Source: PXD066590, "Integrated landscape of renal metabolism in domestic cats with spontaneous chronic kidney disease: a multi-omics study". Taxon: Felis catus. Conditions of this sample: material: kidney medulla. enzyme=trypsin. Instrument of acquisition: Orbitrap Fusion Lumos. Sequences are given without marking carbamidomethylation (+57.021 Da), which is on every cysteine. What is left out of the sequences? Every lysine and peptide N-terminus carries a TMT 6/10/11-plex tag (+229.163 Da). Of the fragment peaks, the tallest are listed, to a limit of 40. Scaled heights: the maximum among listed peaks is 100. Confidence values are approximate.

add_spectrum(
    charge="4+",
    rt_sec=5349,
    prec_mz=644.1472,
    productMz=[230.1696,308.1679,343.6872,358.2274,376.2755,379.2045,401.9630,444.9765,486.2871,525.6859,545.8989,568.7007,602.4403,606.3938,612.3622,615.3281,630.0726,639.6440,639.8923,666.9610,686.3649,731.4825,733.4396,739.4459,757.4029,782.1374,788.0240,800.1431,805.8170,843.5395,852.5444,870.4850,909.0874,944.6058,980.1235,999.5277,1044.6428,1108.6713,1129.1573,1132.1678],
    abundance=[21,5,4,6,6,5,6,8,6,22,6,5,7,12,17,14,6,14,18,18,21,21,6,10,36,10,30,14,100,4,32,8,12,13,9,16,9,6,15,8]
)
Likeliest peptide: QQEAALELEELKKK
Confidence in the match: very strong
Elemental formula: C104[13C]16H205N23[15N]4O33 | Error: -0.6 ppm | Bond coverage: 12 of 13 | Taxon: Felis catus | Stretches of unproven order: none
Explained peaks:
- 376.28: y1
- 545.90: y3^2
- 602.44: y4^2
- 401.96: y4^3
- 666.96: y5^2
- 444.98: y5^3
- 731.48: y6^2
- 788.02: y7^2
- 525.69: y7^3
- 852.54: y8^2
- 568.70: y8^3
- 909.09: y9^2
- 606.39: y9^3
- 944.61: y10^2
- 630.07: y10^3
- 980.12: y11^2
- 1044.64: y12^2
- 1108.67: y13^2
- 739.45: y13^3
- 358.23: b1
- 486.29: b2
- 615.33: b3
- 686.36: b4
- 757.40: b5
- 870.49: b6
- 999.53: b7
- 733.44: b13^3
- 843.54: y8-H2O^2
- 639.64: prec-H2O^4
- 639.89: prec-NH3^4
- 230.17: tag ion